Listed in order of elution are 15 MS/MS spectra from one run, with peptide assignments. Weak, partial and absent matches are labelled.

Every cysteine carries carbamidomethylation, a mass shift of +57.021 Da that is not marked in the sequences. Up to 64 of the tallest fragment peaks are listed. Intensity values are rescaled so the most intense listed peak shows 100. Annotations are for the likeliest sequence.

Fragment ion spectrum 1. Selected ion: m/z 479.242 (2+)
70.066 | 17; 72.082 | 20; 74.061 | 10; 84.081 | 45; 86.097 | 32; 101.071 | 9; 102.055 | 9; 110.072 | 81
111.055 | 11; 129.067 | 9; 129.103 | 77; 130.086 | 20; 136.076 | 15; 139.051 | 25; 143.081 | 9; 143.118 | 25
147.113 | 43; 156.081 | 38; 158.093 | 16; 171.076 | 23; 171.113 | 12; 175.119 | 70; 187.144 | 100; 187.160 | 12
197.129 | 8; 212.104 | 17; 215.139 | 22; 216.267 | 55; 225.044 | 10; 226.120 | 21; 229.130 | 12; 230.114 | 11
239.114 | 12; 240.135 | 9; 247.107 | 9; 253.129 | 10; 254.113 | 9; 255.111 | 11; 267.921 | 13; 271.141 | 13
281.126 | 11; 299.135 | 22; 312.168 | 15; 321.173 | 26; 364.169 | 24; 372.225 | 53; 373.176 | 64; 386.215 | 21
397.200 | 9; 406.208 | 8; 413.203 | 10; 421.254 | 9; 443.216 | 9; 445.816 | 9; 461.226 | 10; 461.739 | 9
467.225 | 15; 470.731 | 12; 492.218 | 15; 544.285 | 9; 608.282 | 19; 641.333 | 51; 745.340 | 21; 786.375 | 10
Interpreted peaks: 175.12 = y1 | 641.33 = y6 | 321.17 = y6++ | 299.14 = b4-H2O | 386.22 = y3 | 70.07 = imm(P) | 212.10 = b3-H2O | 158.09 = y1-NH3 | 467.23 = internal PGTPN | 312.17 = y6-H2O++ | 470.73 = precursor-NH3++ | 230.11 = b3 | 111.06 = b2-H2O | 74.06 = imm(T) | 129.07 = b2 | 101.07 = a2 | 544.29 = y5 | 406.21 = y8-H2O++
First choice: AGTSPGTPNR
Est. probability: 85%
Mods: none; Backbone bonds with an ion: 6 of 9; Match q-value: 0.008; Species: Mus musculus

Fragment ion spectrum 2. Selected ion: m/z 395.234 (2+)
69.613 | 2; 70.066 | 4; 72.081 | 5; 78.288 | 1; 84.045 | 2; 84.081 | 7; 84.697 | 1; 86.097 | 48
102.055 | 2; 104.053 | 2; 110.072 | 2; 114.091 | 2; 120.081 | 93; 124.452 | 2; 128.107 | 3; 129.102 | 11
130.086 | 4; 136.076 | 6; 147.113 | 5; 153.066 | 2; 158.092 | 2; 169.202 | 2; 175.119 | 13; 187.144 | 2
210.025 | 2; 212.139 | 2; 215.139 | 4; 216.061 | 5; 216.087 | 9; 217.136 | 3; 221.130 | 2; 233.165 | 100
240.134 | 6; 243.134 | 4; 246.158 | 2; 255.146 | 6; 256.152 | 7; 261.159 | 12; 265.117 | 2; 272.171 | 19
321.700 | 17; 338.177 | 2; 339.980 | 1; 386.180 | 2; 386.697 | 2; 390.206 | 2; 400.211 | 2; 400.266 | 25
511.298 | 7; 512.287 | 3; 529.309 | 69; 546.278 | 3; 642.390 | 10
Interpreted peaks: -
First choice: no confident match

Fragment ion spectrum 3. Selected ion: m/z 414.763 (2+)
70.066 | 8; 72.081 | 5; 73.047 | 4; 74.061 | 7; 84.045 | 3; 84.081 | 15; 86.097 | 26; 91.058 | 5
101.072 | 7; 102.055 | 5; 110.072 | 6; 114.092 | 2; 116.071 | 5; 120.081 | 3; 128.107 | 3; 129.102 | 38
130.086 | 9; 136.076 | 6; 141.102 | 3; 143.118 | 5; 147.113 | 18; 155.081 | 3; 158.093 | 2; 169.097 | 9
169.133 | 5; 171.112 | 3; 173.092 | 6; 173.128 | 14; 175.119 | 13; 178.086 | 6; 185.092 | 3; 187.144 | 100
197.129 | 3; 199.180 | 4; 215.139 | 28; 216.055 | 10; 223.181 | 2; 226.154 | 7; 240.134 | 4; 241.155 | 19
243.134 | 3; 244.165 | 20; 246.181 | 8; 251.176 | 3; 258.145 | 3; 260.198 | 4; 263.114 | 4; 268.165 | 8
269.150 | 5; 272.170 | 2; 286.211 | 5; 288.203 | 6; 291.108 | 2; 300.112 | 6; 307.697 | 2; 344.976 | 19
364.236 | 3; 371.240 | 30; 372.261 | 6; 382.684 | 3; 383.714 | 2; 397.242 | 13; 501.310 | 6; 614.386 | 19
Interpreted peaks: 187.14 = a2 | 129.10 = y1-H2O | 215.14 = b2 | 86.10 = imm(L/I) | 244.17 = y2 | 614.39 = y5 | 147.11 = y1 | 84.08 = imm(K-NH3) | 130.09 = y1-NH3 | 70.07 = imm(P) | 226.15 = y2-H2O | 74.06 = a1 | 372.26 = y3 | 102.06 = imm(E) | 240.13 = internal EK-H2O | 197.13 = b2-H2O | 364.24 = y6++ | 258.15 = internal EK | 84.05 = imm(E-H2O) | 243.13 = internal LE | 307.70 = y5++
First choice: TLLEKPK
Est. probability: 90%
Mods: none; Backbone bonds with an ion: 5 of 6; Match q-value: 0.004; Species: Mus musculus

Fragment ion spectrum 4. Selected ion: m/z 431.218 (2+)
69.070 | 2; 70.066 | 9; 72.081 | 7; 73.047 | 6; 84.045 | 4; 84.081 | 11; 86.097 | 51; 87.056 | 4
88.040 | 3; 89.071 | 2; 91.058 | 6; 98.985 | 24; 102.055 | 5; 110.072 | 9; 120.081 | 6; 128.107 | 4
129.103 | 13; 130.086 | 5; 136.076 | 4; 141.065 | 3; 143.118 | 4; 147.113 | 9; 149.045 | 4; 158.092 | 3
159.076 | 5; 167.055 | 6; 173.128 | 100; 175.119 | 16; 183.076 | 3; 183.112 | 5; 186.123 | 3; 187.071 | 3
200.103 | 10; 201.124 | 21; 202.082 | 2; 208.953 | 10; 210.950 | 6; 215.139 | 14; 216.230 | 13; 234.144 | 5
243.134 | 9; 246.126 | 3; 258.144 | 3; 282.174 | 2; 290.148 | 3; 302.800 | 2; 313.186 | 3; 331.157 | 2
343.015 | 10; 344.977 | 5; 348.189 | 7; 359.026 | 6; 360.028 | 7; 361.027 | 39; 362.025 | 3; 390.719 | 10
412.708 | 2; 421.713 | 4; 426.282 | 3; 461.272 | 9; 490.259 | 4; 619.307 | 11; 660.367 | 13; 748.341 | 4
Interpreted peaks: 86.10 = imm(L/I) | 175.12 = y1 | 215.14 = a2 | 619.31 = y5 | 243.13 = b2 | 102.06 = imm(E) | 490.26 = y4 | 84.05 = imm(E-H2O) | 748.34 = y6 | 158.09 = y1-NH3 | 290.15 = y2 | 88.04 = imm(D)
First choice: IEESIDR
Est. probability: 75%

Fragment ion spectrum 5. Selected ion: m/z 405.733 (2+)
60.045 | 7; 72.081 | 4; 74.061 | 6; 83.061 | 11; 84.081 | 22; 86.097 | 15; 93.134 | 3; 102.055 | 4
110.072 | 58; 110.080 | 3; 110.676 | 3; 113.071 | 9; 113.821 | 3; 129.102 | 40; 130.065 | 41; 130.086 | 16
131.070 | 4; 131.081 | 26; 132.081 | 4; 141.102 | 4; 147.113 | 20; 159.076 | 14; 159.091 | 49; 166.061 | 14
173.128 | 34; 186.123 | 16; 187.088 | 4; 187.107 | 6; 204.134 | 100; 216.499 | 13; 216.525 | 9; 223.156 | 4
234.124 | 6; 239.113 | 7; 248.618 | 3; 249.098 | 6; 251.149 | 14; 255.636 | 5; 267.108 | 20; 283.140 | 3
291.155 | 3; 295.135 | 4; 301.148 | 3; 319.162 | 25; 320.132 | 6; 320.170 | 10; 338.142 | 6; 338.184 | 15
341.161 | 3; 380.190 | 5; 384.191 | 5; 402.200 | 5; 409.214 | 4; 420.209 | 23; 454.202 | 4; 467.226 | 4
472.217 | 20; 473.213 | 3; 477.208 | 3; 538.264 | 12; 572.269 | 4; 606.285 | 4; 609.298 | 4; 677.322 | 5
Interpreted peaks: -
First choice: no reliable match

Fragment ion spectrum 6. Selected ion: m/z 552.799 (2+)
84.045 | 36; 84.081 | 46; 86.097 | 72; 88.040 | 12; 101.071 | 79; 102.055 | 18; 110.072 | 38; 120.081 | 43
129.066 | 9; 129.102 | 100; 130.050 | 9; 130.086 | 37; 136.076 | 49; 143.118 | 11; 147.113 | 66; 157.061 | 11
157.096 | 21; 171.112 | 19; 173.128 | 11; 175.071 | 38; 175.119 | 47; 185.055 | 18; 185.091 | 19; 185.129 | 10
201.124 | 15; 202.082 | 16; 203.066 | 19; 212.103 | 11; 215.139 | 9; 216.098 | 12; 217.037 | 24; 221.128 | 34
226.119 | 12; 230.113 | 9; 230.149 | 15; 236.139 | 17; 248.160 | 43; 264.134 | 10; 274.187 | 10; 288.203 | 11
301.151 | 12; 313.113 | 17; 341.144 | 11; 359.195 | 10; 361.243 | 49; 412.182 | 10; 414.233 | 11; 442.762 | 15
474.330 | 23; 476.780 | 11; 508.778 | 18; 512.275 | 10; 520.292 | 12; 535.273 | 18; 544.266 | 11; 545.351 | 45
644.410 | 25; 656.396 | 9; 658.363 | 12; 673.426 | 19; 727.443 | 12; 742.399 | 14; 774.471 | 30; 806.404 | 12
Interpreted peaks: 129.10 = y1-H2O | 101.07 = imm(Q) | 86.10 = imm(L/I) | 147.11 = y1 | 361.24 = y3 | 84.08 = imm(K-NH3) | 248.16 = y2 | 175.07 = a2 | 130.09 = y1-NH3 | 84.05 = imm(Q-NH3) | 774.47 = y7 | 474.33 = y4 | 203.07 = b2 | 673.43 = y6 | 185.06 = b2-H2O | 313.11 = b3-H2O | 442.76 = y8-H2O++ | 230.15 = y2-H2O | 301.15 = internal TQA | 88.04 = a1 | 414.23 = internal TQAI | 656.40 = y6-NH3
First choice: DSQTQAILTK
Est. probability: 98%
Mods: none; Backbone bonds with an ion: 7 of 9; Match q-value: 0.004; Species: Mus musculus

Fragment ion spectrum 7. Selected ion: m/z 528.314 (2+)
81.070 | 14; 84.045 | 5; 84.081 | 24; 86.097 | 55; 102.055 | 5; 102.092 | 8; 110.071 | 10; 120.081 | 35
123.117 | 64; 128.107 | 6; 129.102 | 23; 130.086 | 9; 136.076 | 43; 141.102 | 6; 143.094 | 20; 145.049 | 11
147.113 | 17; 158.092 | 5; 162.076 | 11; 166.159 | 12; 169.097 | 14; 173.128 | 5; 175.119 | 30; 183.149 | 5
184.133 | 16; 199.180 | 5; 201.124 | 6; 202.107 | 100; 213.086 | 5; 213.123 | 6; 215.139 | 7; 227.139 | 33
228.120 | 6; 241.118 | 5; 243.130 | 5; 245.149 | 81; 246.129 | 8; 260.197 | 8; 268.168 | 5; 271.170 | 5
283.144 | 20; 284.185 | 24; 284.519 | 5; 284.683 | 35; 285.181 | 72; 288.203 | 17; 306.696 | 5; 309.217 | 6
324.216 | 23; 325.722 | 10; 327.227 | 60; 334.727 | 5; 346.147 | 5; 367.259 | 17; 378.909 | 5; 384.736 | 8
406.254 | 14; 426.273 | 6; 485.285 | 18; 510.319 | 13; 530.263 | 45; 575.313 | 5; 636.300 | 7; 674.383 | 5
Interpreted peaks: -
First choice: unidentified

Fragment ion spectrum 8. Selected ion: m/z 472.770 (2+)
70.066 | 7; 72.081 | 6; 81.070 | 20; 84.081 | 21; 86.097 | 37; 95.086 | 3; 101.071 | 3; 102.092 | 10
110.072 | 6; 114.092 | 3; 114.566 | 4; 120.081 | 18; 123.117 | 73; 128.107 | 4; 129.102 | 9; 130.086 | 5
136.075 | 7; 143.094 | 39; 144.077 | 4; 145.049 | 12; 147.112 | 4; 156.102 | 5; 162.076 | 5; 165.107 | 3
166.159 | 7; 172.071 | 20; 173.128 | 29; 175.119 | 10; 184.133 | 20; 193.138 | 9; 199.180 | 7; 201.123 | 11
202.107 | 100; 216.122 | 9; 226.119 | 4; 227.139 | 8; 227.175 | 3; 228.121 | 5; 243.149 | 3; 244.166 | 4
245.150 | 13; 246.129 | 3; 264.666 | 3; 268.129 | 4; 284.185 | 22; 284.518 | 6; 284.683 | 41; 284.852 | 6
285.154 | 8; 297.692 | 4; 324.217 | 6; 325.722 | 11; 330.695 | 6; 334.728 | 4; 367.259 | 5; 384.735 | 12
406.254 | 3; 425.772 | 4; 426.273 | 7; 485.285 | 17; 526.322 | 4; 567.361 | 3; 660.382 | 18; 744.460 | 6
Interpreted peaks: -
First choice: unknown

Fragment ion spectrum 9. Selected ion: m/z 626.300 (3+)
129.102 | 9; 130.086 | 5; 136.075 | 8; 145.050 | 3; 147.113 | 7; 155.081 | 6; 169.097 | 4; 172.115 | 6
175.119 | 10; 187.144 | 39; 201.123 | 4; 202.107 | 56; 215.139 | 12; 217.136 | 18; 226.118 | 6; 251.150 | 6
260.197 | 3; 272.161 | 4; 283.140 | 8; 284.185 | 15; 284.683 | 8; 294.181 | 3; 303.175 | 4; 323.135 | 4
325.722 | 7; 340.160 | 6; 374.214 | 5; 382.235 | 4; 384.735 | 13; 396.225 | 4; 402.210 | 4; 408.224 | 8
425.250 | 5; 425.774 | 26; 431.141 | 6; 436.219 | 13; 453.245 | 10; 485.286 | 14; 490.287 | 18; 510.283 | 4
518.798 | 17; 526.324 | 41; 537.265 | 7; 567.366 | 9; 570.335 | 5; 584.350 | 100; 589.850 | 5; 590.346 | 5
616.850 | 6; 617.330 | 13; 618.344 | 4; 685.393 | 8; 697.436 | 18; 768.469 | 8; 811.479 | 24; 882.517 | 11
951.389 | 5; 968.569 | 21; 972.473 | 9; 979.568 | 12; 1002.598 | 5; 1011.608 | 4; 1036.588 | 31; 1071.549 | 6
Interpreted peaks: -
First choice: no peptide assigned
Part of the spectrum fits: TLGPANLPLAQR (2+, m/z 625.86): 175.12 = y1 | 215.14 = b2 | 272.16 = b3 | 303.18 = y2 | 374.21 = y3 | 584.35 = y5 | 697.44 = y6 | 811.48 = y7 | 882.52 = y8 | 979.57 = y9 | 1036.59 = y10

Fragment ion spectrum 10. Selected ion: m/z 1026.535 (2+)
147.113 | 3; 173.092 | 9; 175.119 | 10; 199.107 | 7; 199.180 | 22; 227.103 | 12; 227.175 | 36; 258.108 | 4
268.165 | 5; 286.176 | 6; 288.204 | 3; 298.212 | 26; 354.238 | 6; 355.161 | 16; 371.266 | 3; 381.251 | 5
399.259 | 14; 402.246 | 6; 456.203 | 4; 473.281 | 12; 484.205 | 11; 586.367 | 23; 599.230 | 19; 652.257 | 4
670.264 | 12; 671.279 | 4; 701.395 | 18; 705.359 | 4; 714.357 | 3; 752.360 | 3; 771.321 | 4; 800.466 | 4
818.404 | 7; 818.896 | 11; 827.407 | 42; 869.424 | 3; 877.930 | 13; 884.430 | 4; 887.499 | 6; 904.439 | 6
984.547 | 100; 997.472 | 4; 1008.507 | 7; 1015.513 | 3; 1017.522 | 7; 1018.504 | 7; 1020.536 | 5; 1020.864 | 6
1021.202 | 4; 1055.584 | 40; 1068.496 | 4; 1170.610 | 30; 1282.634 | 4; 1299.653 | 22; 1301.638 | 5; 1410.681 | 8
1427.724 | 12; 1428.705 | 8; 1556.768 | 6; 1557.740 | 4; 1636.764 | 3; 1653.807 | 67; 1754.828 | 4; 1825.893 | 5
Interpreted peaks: -
First choice: no reliable match

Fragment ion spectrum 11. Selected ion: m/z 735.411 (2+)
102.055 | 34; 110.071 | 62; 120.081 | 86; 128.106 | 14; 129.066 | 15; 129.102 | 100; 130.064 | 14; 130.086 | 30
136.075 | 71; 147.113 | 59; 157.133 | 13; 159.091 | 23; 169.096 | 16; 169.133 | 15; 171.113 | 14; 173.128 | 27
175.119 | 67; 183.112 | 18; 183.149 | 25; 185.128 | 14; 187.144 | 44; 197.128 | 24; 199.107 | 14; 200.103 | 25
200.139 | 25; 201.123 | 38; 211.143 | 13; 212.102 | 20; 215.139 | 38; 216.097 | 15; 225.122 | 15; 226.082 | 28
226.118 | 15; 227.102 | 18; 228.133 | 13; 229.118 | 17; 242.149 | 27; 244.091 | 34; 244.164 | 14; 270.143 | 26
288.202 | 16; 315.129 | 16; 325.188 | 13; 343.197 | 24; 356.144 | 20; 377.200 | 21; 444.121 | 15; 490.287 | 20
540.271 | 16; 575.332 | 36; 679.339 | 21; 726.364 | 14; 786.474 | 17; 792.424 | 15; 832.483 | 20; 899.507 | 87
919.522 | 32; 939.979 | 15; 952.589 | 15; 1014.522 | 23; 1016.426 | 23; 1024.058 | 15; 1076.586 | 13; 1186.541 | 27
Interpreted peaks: 899.51 = y8 | 120.08 = imm(F) | 175.12 = y1 | 187.14 = a2 | 215.14 = b2 | 575.33 = y5 | 197.13 = b2-H2O | 343.20 = b3 | 325.19 = b3-H2O
First choice: TLQLDPNIPGVFR
Est. probability: 85%
Mods: none; Backbone bonds with an ion: 5 of 12; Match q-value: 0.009; Species: Mus musculus

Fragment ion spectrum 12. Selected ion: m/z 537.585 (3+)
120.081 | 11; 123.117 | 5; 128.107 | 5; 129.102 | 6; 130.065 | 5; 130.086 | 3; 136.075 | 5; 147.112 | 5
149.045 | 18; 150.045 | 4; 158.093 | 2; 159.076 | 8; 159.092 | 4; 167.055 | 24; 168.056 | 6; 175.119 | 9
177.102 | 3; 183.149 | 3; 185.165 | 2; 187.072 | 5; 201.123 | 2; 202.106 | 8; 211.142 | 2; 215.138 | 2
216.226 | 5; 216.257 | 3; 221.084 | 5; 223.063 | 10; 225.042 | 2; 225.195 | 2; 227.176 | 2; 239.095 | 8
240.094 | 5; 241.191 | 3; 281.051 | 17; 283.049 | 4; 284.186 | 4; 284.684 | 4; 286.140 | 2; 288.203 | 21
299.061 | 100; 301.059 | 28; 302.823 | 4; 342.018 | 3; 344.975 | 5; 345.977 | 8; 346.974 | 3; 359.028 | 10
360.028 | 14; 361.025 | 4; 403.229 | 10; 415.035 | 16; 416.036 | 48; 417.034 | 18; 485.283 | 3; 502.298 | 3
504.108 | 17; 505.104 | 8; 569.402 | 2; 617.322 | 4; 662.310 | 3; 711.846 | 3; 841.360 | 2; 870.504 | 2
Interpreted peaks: -
First choice: no peptide assigned

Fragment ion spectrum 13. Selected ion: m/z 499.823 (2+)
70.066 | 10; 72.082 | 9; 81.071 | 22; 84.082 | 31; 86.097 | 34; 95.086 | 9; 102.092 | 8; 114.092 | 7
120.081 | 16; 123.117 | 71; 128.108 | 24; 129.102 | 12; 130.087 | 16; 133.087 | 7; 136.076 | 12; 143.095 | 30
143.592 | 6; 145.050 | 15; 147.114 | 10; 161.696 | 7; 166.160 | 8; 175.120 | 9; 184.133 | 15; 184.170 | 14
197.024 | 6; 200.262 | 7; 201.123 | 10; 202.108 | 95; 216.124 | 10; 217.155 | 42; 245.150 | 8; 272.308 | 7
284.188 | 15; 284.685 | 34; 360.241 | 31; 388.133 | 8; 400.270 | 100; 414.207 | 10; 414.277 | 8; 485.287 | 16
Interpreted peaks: -
First choice: unidentified

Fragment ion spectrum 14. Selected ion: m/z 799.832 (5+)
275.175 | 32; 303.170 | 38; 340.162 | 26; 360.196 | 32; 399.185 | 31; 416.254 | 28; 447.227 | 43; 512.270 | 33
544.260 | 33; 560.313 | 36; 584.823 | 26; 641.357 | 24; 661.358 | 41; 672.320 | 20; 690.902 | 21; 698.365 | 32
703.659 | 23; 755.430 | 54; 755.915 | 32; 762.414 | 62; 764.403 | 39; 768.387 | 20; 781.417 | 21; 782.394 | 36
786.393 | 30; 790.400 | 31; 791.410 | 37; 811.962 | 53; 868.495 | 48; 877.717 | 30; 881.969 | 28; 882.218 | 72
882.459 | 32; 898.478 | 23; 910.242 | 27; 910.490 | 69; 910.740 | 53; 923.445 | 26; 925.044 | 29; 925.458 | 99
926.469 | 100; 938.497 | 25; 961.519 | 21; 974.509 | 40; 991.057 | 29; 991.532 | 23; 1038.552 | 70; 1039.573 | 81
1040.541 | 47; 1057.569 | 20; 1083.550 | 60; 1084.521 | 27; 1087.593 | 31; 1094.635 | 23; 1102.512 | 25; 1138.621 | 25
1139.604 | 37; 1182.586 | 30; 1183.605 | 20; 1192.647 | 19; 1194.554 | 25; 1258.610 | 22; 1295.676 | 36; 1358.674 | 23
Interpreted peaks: -
First choice: none found
Part of the spectrum fits: LSEDVGALIQCAVLYTTISGQR (3+, m/z 798.75): 544.26 = b5 | 560.31 = y5 | 672.32 = b7 | 762.41 = y7 | 1038.55 = y9

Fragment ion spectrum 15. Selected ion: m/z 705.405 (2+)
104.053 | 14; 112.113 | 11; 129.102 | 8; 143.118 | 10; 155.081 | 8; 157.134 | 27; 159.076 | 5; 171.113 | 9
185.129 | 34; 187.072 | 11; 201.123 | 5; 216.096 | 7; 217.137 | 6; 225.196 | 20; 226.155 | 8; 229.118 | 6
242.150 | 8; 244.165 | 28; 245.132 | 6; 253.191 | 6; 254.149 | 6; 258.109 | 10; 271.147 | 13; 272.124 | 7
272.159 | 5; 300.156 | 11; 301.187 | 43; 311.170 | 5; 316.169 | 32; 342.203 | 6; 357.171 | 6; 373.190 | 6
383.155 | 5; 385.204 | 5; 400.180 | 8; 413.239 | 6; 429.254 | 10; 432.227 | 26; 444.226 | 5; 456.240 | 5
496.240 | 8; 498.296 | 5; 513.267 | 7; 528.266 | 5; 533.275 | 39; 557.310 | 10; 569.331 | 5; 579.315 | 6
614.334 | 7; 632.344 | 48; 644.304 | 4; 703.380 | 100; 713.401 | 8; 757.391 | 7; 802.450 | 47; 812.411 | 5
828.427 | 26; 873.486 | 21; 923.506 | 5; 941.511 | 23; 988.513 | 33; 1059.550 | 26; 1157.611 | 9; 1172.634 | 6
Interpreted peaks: -
First choice: unknown

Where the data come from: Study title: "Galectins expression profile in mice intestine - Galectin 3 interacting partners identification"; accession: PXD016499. Species: Mus musculus. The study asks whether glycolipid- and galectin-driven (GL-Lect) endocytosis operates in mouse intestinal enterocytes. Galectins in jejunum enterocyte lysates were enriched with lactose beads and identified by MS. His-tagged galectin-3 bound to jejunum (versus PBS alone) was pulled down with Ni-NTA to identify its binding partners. The sample: strain: C57BL/6; material: jejunum enterocytes. The peptides come from proteins digested with trypsin. Note that fragmentation was by HCD.